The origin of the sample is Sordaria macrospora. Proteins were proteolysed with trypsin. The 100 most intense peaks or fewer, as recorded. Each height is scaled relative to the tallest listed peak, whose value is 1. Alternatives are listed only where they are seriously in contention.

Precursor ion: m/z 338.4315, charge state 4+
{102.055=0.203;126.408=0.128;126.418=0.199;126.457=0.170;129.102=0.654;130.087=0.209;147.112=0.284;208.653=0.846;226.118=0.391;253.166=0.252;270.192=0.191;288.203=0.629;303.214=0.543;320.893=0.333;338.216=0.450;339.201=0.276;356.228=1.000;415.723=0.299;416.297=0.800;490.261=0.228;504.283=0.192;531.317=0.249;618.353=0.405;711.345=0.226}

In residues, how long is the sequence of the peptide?
11 residues in total.

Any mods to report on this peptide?
Yes. What should be reported: oxidation on M4.

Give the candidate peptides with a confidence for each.
KNLM(ox)ETSDIRK
Match confidence: high, 99%

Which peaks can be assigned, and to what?
102.055 = Imm-E; 129.102 = y1-18; 130.087 = y1-17; 147.112 = y1; 208.653 = y3^2+; 226.118 = b2-17; 270.192 = internal IR; 303.214 = y2; 356.228 = b3; 415.723 = y7-18^2+; 416.297 = y3; 531.317 = y4; 618.353 = y5

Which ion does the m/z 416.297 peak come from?
The peak at m/z 416.297 comes from y3, that is, the last 3 residues (IRK), charge 1+.